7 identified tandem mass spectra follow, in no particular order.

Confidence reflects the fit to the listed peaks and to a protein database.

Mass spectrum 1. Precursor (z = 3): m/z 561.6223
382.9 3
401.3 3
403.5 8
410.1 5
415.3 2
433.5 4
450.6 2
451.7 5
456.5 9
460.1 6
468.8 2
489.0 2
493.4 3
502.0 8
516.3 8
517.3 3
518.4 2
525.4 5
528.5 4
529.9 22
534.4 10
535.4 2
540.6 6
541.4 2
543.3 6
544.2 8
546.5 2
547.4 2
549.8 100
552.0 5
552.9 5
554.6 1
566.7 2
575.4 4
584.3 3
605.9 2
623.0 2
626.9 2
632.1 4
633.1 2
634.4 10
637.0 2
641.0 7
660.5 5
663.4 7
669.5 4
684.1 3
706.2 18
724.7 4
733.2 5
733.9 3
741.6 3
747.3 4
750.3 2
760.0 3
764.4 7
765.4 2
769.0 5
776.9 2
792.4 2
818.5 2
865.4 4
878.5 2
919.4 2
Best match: YRAELNATTM[Oxidation]LGQAK
P(correct): 0.99
Molecular formula: C71H119N21O24S
Explained intensity: 7%
Bonds covered: 4 of 14
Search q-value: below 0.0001
Annotated peaks:
382.9 3 unknown
401.3 3 unknown
403.5 8 unknown
410.1 5 unknown
415.3 2 unknown
433.5 4 unknown
450.6 2 unknown
451.7 5 unknown
456.5 9 unknown
460.1 6 unknown
468.8 2 unknown
489.0 2 unknown
493.4 3 unknown
502.0 8 unknown
516.3 8 y5
517.3 3 y5 M+1
518.4 2 unknown
525.4 5 unknown
528.5 4 unknown
529.9 22 unknown
534.4 10 unknown
535.4 2 unknown
540.6 6 unknown
541.4 2 unknown
543.3 6 unknown
544.2 8 unknown
546.5 2 unknown
547.4 2 unknown
549.8 100 unknown
552.0 5 unknown
552.9 5 unknown
554.6 1 unknown
566.7 2 unknown
575.4 4 unknown
584.3 3 unknown
605.9 2 unknown
623.0 2 unknown
626.9 2 unknown
632.1 4 unknown
633.1 2 unknown
634.4 10 unknown
637.0 2 unknown
641.0 7 unknown
660.5 5 unknown
663.4 7 y6
669.5 4 unknown
684.1 3 unknown
706.2 18 unknown
724.7 4 unknown
733.2 5 unknown
733.9 3 unknown
741.6 3 unknown
747.3 4 unknown
750.3 2 unknown
760.0 3 unknown
764.4 7 y7
765.4 2 y7 M+1
769.0 5 unknown
776.9 2 unknown
792.4 2 unknown
818.5 2 b7
865.4 4 unknown
878.5 2 unknown
919.4 2 unknown

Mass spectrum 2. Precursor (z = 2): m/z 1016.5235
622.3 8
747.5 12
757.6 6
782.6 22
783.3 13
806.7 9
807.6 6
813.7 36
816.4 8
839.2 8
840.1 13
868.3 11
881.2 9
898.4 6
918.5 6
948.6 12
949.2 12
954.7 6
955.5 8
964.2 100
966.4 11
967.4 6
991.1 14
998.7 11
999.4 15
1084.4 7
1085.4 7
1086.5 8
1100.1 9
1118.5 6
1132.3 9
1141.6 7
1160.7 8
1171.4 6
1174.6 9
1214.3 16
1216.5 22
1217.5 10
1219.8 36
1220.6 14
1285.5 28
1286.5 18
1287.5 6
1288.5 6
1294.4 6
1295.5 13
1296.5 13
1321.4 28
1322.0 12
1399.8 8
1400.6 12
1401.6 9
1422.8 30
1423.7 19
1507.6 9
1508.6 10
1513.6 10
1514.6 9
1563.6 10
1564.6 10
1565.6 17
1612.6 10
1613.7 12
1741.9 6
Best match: LGVGSAC[Methylthio]IGGGQGIALLVENAS
P(correct): 0.90
Molecular formula: C85H146N24O29S2
Explained intensity: 20%
Bonds covered: 8 of 21
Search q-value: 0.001
Annotated peaks:
622.3 8 unknown
747.5 12 b8
757.6 6 unknown
782.6 22 unknown
783.3 13 unknown
806.7 9 unknown
807.6 6 unknown
813.7 36 unknown
816.4 8 y8
839.2 8 unknown
840.1 13 unknown
868.3 11 unknown
881.2 9 unknown
898.4 6 unknown
918.5 6 b11
948.6 12 unknown
949.2 12 unknown
954.7 6 unknown
955.5 8 unknown
964.2 100 unknown
966.4 11 unknown
967.4 6 unknown
991.1 14 unknown
998.7 11 unknown
999.4 15 unknown
1084.4 7 unknown
1085.4 7 unknown
1086.5 8 b13-NH3
1100.1 9 unknown
1118.5 6 unknown
1132.3 9 unknown
1141.6 7 unknown
1160.7 8 unknown
1171.4 6 y12
1174.6 9 unknown
1214.3 16 unknown
1216.5 22 b14
1217.5 10 b14 M+1
1219.8 36 unknown
1220.6 14 unknown
1285.5 28 y14
1286.5 18 y14 M+1
1287.5 6 unknown
1288.5 6 unknown
1294.4 6 unknown
1295.5 13 unknown
1296.5 13 unknown
1321.4 28 unknown
1322.0 12 unknown
1399.8 8 unknown
1400.6 12 b16
1401.6 9 b16 M+1
1422.8 30 unknown
1423.7 19 unknown
1507.6 9 unknown
1508.6 10 unknown
1513.6 10 b17
1514.6 9 b17 M+1
1563.6 10 unknown
1564.6 10 unknown
1565.6 17 unknown
1612.6 10 b18
1613.7 12 unknown
1741.9 6 b19

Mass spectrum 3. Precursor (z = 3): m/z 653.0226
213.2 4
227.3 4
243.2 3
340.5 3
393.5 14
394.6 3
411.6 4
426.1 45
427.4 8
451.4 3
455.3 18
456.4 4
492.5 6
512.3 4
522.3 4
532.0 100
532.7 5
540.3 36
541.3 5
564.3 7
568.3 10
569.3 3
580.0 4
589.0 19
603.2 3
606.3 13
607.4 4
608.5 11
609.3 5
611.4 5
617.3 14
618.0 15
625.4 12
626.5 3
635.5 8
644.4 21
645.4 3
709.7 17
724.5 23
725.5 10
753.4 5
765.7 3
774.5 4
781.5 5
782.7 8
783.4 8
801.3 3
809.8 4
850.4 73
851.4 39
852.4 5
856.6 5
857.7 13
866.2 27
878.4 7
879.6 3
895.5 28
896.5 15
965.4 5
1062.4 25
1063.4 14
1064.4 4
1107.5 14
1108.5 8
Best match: IILAELAGNPDPFNVFAR
P(correct): 0.99
Molecular formula: C91H141N23O25
Explained intensity: 72%
Bonds covered: 8 of 17
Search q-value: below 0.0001
Annotated peaks:
213.2 4 unknown
227.3 4 b2
243.2 3 unknown
340.5 3 unknown
393.5 14 unknown
394.6 3 unknown
411.6 4 unknown
426.1 45 y7^2+
427.4 8 unknown
451.4 3 unknown
455.3 18 unknown
456.4 4 unknown
492.5 6 unknown
512.3 4 unknown
522.3 4 b5-H2O
532.0 100 y9^2+
532.7 5 unknown
540.3 36 b5
541.3 5 b5 M+1
564.3 7 unknown
568.3 10 unknown
569.3 3 unknown
580.0 4 unknown
589.0 19 y10^2+
603.2 3 unknown
606.3 13 y5
607.4 4 y5 M+1
608.5 11 y11-H2O^2+
609.3 5 unknown
611.4 5 unknown
617.3 14 y11^2+
618.0 15 unknown
625.4 12 a6
626.5 3 unknown
635.5 8 b6-H2O
644.4 21 unknown
645.4 3 unknown
709.7 17 y13^2+
724.5 23 b7
725.5 10 b7 M+1
753.4 5 unknown
765.7 3 unknown
774.5 4 unknown
781.5 5 b8
782.7 8 unknown
783.4 8 unknown
801.3 3 unknown
809.8 4 unknown
850.4 73 y7
851.4 39 y7 M+1
852.4 5 unknown
856.6 5 unknown
857.7 13 unknown
866.2 27 y16^2+
878.4 7 unknown
879.6 3 unknown
895.5 28 b9
896.5 15 b9 M+1
965.4 5 y8
1062.4 25 y9
1063.4 14 y9 M+1
1064.4 4 unknown
1107.5 14 b11
1108.5 8 b11 M+1

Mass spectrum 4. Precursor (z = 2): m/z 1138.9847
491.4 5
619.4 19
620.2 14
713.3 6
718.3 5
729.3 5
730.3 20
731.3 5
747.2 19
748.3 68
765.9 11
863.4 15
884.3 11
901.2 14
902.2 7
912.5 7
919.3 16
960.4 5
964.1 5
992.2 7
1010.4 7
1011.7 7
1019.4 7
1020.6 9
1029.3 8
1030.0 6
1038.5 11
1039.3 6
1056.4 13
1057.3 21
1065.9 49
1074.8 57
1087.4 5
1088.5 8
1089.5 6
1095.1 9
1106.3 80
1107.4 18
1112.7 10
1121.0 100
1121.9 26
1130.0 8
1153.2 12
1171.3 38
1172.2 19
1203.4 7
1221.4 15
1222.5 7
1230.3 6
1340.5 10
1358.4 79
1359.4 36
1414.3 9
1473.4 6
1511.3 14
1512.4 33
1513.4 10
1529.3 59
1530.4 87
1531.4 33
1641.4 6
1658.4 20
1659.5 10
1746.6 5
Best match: SNSQNTDGDHDSGVDESTQRK
P(correct): 0.99
Molecular formula: C86H137N31O42
Explained intensity: 69%
Bonds covered: 12 of 20
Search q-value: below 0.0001
Annotated peaks:
491.4 5 unknown
619.4 19 y5
620.2 14 unknown
713.3 6 unknown
718.3 5 unknown
729.3 5 b7-H2O
730.3 20 b7-NH3 or y6-H2O
731.3 5 unknown
747.2 19 b7
748.3 68 y6
765.9 11 y14^2+
863.4 15 y7
884.3 11 unknown
901.2 14 b9-H2O
902.2 7 unknown
912.5 7 unknown
919.3 16 b9
960.4 5 unknown
964.1 5 unknown
992.2 7 unknown
1010.4 7 unknown
1011.7 7 unknown
1019.4 7 y9
1020.6 9 unknown
1029.3 8 y19-H2O^2+
1030.0 6 unknown
1038.5 11 y19^2+
1039.3 6 unknown
1056.4 13 b10
1057.3 21 unknown
1065.9 49 b20^2+
1074.8 57 unknown
1087.4 5 unknown
1088.5 8 y10-H2O
1089.5 6 unknown
1095.1 9 unknown
1106.3 80 y10
1107.4 18 y10 M+1
1112.7 10 unknown
1121.0 100 unknown
1121.9 26 unknown
1130.0 8 prec-H2O^2+
1153.2 12 b11-H2O
1171.3 38 b11
1172.2 19 b11 M+1
1203.4 7 y11-H2O
1221.4 15 y11
1222.5 7 y11 M+1
1230.3 6 a12
1340.5 10 y12-H2O
1358.4 79 y12
1359.4 36 y12 M+1
1414.3 9 b14
1473.4 6 y13
1511.3 14 b15-H2O
1512.4 33 unknown
1513.4 10 unknown
1529.3 59 b15
1530.4 87 y14
1531.4 33 y14 M+1
1641.4 6 b16-NH3
1658.4 20 b16
1659.5 10 b16 M+1
1746.6 5 y16

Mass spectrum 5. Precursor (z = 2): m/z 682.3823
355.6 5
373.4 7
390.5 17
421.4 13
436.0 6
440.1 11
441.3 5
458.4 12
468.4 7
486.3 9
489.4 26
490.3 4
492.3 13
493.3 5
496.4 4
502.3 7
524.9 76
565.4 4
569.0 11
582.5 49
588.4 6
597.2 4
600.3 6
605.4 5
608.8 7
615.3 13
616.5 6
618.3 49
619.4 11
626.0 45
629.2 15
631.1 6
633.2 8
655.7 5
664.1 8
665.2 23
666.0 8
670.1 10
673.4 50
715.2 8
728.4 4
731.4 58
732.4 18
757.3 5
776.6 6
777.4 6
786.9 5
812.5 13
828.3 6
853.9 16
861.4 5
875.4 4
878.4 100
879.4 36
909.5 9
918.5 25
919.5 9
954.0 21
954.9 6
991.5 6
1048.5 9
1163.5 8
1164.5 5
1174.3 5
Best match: LSDGLFLEVSKR
P(correct): 0.99
Molecular formula: C61H102N16O19
Explained intensity: 63%
Bonds covered: 8 of 11
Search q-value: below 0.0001
Annotated peaks:
355.6 5 unknown
373.4 7 unknown
390.5 17 unknown
421.4 13 unknown
436.0 6 unknown
440.1 11 unknown
441.3 5 unknown
458.4 12 unknown
468.4 7 b5-H2O
486.3 9 b5
489.4 26 y4
490.3 4 y4 M+1
492.3 13 unknown
493.3 5 unknown
496.4 4 y8^2+
502.3 7 unknown
524.9 76 y9^2+
565.4 4 unknown
569.0 11 unknown
582.5 49 y10^2+
588.4 6 unknown
597.2 4 unknown
600.3 6 y5-H2O
605.4 5 a6
608.8 7 unknown
615.3 13 b6-H2O
616.5 6 b6-H2O M+1
618.3 49 y5
619.4 11 y5 M+1
626.0 45 y11^2+
629.2 15 unknown
631.1 6 unknown
633.2 8 b6
655.7 5 unknown
664.1 8 unknown
665.2 23 unknown
666.0 8 unknown
670.1 10 unknown
673.4 50 prec-H2O^2+
715.2 8 unknown
728.4 4 b7-H2O
731.4 58 y6
732.4 18 y6 M+1
757.3 5 unknown
776.6 6 unknown
777.4 6 unknown
786.9 5 unknown
812.5 13 unknown
828.3 6 unknown
853.9 16 unknown
861.4 5 y7-NH3
875.4 4 b8
878.4 100 y7
879.4 36 y7 M+1
909.5 9 unknown
918.5 25 unknown
919.5 9 unknown
954.0 21 unknown
954.9 6 unknown
991.5 6 y8
1048.5 9 y9
1163.5 8 unknown
1164.5 5 unknown
1174.3 5 unknown

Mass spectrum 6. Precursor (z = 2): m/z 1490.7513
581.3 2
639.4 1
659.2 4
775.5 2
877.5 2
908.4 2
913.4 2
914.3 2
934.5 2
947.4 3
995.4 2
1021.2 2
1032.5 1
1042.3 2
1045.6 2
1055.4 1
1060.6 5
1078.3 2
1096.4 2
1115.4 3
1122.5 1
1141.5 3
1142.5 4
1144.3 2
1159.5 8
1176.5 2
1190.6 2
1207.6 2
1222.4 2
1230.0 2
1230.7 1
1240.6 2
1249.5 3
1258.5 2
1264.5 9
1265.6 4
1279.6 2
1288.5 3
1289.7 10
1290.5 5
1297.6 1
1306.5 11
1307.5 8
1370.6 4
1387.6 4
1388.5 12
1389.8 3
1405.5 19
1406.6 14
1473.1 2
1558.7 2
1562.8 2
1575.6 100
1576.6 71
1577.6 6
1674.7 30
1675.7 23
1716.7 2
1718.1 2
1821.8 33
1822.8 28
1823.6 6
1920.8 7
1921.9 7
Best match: FNDWIVGDLVFVPTIESETENAFLPK
P(correct): 0.90
Molecular formula: C140H206N30O42
Explained intensity: 84%
Bonds covered: 6 of 25
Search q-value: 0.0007
Annotated peaks:
581.3 2 unknown
639.4 1 unknown
659.2 4 b5-NH3
775.5 2 unknown
877.5 2 unknown
908.4 2 unknown
913.4 2 unknown
914.3 2 unknown
934.5 2 unknown
947.4 3 b8
995.4 2 unknown
1021.2 2 unknown
1032.5 1 unknown
1042.3 2 b9-H2O
1045.6 2 unknown
1055.4 1 unknown
1060.6 5 b9
1078.3 2 unknown
1096.4 2 unknown
1115.4 3 unknown
1122.5 1 unknown
1141.5 3 b10-H2O
1142.5 4 b10-NH3
1144.3 2 unknown
1159.5 8 b10
1176.5 2 unknown
1190.6 2 unknown
1207.6 2 unknown
1222.4 2 unknown
1230.0 2 unknown
1230.7 1 unknown
1240.6 2 unknown
1249.5 3 unknown
1258.5 2 unknown
1264.5 9 y11
1265.6 4 y11 M+1
1279.6 2 unknown
1288.5 3 b11-H2O
1289.7 10 b11-NH3
1290.5 5 b11-NH3 M+1
1297.6 1 unknown
1306.5 11 b11
1307.5 8 b11 M+1
1370.6 4 unknown
1387.6 4 b12-H2O
1388.5 12 b12-NH3
1389.8 3 unknown
1405.5 19 b12
1406.6 14 b12 M+1
1473.1 2 unknown
1558.7 2 y14-NH3
1562.8 2 unknown
1575.6 100 y14
1576.6 71 y14 M+1
1577.6 6 unknown
1674.7 30 y15
1675.7 23 y15 M+1
1716.7 2 unknown
1718.1 2 unknown
1821.8 33 y16
1822.8 28 y16 M+1
1823.6 6 unknown
1920.8 7 y17
1921.9 7 y17 M+1

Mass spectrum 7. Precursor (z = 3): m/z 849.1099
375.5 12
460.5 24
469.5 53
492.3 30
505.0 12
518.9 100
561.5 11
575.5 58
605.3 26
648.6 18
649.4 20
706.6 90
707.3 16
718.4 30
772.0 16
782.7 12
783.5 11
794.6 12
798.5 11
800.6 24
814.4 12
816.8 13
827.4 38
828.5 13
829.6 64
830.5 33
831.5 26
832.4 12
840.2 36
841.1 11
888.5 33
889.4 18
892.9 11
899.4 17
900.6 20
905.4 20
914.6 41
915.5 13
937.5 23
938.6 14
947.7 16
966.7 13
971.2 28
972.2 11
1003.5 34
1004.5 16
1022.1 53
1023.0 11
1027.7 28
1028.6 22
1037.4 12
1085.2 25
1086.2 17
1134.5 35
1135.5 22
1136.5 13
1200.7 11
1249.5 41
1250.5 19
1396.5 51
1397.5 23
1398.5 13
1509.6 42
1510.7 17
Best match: [Acetyl]-ANFKPVTHVIFDMDGLLLDTEK
P(correct): 0.90
Molecular formula: C116H181N27O35S
Explained intensity: 65%
Bonds covered: 12 of 21
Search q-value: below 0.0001
Annotated peaks:
375.5 12 unknown
460.5 24 unknown
469.5 53 b8^2+
492.3 30 y4
505.0 12 unknown
518.9 100 b9^2+
561.5 11 unknown
575.5 58 b10^2+
605.3 26 y5
648.6 18 unknown
649.4 20 unknown
706.6 90 b12^2+
707.3 16 unknown
718.4 30 y6
772.0 16 b13^2+
782.7 12 unknown
783.5 11 unknown
794.6 12 unknown
798.5 11 unknown
800.6 24 b7 or b21^3+
814.4 12 y7-NH3
816.8 13 unknown
827.4 38 unknown
828.5 13 unknown
829.6 64 b14^2+
830.5 33 unknown
831.5 26 unknown
832.4 12 unknown
840.2 36 unknown
841.1 11 unknown
888.5 33 y8
889.4 18 y8 M+1
892.9 11 unknown
899.4 17 unknown
900.6 20 unknown
905.4 20 b16-H2O^2+
914.6 41 b16^2+
915.5 13 unknown
937.5 23 b8
938.6 14 b8 M+1
947.7 16 unknown
966.7 13 unknown
971.2 28 b17^2+
972.2 11 unknown
1003.5 34 y9
1004.5 16 y9 M+1
1022.1 53 y18^2+
1023.0 11 unknown
1027.7 28 b18^2+
1028.6 22 unknown
1037.4 12 unknown
1085.2 25 b19^2+
1086.2 17 unknown
1134.5 35 y10
1135.5 22 unknown
1136.5 13 unknown
1200.7 11 unknown
1249.5 41 y11
1250.5 19 y11 M+1
1396.5 51 y12
1397.5 23 y12 M+1
1398.5 13 unknown
1509.6 42 y13
1510.7 17 y13 M+1

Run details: This sample is of Bemisia tabaci origin. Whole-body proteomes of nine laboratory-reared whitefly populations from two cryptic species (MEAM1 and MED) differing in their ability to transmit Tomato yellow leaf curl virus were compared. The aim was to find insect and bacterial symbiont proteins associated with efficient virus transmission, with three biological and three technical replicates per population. Sample details: material: whole adult insects; medium: cotton seedlings. Enzyme used for proteolysis: trypsin. Acquisition instrument: LTQ Orbitrap Velos. Fragment masses are of low resolution, good to about 0.5 m/z.